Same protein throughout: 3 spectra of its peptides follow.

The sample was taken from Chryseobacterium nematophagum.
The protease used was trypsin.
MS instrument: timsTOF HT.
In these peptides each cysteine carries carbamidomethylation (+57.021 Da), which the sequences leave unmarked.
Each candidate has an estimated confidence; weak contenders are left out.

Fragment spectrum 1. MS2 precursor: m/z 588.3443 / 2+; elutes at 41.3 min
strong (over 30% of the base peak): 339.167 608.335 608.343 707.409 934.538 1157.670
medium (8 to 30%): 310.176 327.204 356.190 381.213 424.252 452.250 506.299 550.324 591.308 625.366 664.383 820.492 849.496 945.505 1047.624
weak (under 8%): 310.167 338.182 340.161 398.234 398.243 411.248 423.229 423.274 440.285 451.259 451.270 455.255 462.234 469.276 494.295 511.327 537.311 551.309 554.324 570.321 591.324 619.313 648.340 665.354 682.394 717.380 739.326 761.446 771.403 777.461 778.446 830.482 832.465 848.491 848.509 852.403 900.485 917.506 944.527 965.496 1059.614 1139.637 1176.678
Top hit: QINLVNIAYK - confident, 99%
Peak labels: 934.538 is y8 | 707.409 is y6 | 608.343 is y5 | 339.167 is b3-NH3 | 820.492 is y7 | 381.213 is y3 | 664.383 is b6-H2O | 452.250 is b4-NH3 | 1047.624 is y9 | 591.308 is y5-NH3 | 550.324 is b5-H2O | 849.496 is b8-NH3 | 327.204 is NLV internal | 356.190 is b3 | 310.176 is y2 | 777.461 is b7-H2O | 848.491 is b8-H2O | 917.506 is y8-NH3 | 451.270 is b4-H2O | 469.276 is b4 | 494.295 is y4 | 462.234 is NIAY internal | 338.182 is b3-H2O | 665.354 is b6-NH3 | 398.243 is VNIA internal | 440.285 is INLV internal | 778.446 is b7-NH3 | 551.309 is b5-NH3 | 682.394 is b6

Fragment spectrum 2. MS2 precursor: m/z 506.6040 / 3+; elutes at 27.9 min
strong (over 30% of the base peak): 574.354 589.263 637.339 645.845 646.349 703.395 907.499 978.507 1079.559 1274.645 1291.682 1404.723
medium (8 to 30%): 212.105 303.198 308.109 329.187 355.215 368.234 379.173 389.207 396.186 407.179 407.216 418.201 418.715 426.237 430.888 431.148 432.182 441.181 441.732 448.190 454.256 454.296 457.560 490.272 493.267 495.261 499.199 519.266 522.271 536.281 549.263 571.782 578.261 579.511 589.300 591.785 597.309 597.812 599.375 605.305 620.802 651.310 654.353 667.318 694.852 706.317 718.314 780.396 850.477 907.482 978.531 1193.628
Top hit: INPNTAGFEAEVKK - confident, 99%
Peak labels: 574.354 is y5 | 1404.723 is y13 | 1079.559 is y10 | 646.349 is y12(2+) isotope | 645.845 is y12(2+) | 703.395 is y6 | 637.339 is y12-NH3(2+) | 907.482 is y8 | 978.531 is y9 | 850.477 is y7 | 597.812 is y11(2+) isotope | 651.310 is b7-NH3 | 1193.628 is y11 | 597.309 is y11(2+) | 454.256 is y8(2+) | 522.271 is b5-H2O

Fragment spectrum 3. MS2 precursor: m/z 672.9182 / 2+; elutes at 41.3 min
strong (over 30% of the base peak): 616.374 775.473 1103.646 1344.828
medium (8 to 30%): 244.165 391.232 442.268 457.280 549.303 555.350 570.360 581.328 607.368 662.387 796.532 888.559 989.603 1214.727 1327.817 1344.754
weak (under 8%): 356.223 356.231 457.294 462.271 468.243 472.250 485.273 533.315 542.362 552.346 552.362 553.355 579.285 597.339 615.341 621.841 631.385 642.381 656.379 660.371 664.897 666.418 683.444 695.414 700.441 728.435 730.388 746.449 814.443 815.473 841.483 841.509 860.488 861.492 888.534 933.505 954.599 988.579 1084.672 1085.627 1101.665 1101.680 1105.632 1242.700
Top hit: IKNTILLSAFPK - confident, 99%
Peak labels: 1344.828 is precursor | 1103.646 is y10 | 775.473 is y7 | 616.374 is y11(2+) | 989.603 is y9 | 888.559 is y8 | 549.303 is y5 | 662.387 is y6 | 244.165 is y2 | 570.360 is b5 | 1214.727 is y11-NH3 | 607.368 is y11-H2O(2+) | 442.268 is NTIL internal | 457.280 is b4 | 796.532 is b7 | 391.232 is y3 | 683.444 is b6 | 542.362 is a5 | 954.599 is b9 | 1101.665 is b10 | 552.346 is b5-H2O | 1085.627 is y10-H2O | 356.231 is b3 | 666.418 is b6-NH3 | 462.271 is y4

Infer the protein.
M penetrans family 1 protein (D1631_02170, A0A3M7TBQ2).

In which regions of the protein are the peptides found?
INPNTAGFEAEVKK (65-78), IKNTILLSAFPK (124-135), QINLVNIAYK (136-145).

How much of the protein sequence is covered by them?
36 of 164 residues, which is 22%.